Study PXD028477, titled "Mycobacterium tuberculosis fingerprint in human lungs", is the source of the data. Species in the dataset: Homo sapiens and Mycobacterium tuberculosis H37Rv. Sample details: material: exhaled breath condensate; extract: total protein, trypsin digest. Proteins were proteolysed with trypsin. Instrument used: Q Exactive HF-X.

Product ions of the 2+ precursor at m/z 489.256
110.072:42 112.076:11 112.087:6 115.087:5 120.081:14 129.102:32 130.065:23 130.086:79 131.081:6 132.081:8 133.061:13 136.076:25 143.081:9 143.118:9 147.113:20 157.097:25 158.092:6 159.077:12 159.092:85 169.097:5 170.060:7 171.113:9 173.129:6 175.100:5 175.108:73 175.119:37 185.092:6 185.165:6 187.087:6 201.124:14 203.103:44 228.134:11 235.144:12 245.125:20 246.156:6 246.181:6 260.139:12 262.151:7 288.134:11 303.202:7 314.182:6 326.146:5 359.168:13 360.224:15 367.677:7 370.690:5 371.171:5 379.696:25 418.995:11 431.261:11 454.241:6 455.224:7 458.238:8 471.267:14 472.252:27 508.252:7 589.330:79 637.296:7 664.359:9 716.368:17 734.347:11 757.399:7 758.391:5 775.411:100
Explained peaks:
775.411	y8
159.092	W immonium
589.330	y7
130.086	y1-NH3
175.108	a2
203.103	b2
129.102	y1-H2O
157.097	int. GV
379.696	y8-NH3++
147.113	y1
360.224	y4
159.077	int. TG
260.139	int. TW-CO
431.261	y5
288.134	int. TW
303.202	y3
757.399	y8-H2O
246.181	y2
185.092	b2-H2O
131.081	int. TG-CO
371.171	b3-H2O
Match: TTWTGAGGVK, probability 99%
Elemental formula: C43H68N12O14
Explained intensity: 58%
Cleavages seen: 7 of 9
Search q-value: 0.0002
Organism: Mycobacterium tuberculosis
Neutral mass: 976.497 Da